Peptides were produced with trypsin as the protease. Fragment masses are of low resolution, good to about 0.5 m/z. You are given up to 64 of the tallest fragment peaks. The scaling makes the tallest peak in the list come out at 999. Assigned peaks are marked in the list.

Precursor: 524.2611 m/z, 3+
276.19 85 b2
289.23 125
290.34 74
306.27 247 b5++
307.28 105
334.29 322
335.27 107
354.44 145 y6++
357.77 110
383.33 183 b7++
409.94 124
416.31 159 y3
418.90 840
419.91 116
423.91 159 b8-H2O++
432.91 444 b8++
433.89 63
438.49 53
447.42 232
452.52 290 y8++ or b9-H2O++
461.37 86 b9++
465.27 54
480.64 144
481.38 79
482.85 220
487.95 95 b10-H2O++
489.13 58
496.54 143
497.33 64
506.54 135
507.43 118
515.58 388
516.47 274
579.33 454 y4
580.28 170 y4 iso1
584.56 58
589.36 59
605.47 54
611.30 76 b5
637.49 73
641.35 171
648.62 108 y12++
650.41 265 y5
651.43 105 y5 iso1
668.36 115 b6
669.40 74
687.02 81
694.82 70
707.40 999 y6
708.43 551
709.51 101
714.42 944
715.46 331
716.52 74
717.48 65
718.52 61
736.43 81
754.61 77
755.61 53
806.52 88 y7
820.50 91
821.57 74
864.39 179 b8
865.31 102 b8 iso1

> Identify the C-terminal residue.
Histidine [H].

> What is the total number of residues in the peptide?
A total of 14 residues.

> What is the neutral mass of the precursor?
Result 1569.761 Da; calc: (m/z − 1.00728) × 3.

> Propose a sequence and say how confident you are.
FKDGYGPVGAYFLH [0.99]

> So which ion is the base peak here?
m/z: 707.40 | Ion: y6 | Description: the last 6 residues (GAYFLH), charge 1+

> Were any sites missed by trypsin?
Yes; the enzyme missed 1, after K2.

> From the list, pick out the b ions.
b2, b5, b6, b7, b8 and b9.